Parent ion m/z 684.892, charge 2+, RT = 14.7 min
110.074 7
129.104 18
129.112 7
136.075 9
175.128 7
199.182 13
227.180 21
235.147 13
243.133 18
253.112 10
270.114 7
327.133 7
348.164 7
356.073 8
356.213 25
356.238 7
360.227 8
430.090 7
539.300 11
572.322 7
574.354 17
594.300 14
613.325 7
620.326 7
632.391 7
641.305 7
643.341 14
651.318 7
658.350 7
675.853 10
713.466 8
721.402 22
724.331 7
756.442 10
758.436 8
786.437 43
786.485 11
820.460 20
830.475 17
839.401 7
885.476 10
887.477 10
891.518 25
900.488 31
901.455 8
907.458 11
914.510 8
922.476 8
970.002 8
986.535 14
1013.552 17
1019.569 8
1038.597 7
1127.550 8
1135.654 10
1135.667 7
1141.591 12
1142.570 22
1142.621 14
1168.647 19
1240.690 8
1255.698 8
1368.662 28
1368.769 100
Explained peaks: 574.354 (y5), 786.437 (y7), 900.488 (y8), 1013.552 (y9), 1142.621 (y10), 1255.698 (y11), 227.180 (b2), 356.213 (b3), 129.104 (y1-H2O), 199.182 (a2), 327.133 (internal NPD)
Suggested sequence: ILEINPDNSIIK
Confidence: 99%
Close rivals: none found
Chemical formula: C61H105N15O20 | Explained intensity: 25% | Cleavages seen: 6 of 11 | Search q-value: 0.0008 | Protein's organism: Strongyloides stercoralis | Measured neutral mass: 1367.769 Da | Order not fixed by the main ion series: P6-D7, N8-K12

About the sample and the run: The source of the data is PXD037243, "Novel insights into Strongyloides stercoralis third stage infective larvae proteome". Source species: Strongyloides stercoralis. 10,000 iL3 lysed in RapiGest/TEAB with sonication; reduced (TCEP), alkylated (iodoacetamide), trypsin-digested, C18 cleanup. Micro-LC (Halo C18) and nano-LC (PepMap C18) with TripleTOF 5600+ DDA; searched with ProteinPilot/Mascot against S. stercoralis UniProt. Experimental condition: material: infective third-stage larvae (iL3); time: 3 days agar plate culture; extract: RapiGest SF in TEAB lysate, tryptic digest. The peptides come from proteins digested with trypsin. Analysis was carried out on TripleTOF 5600.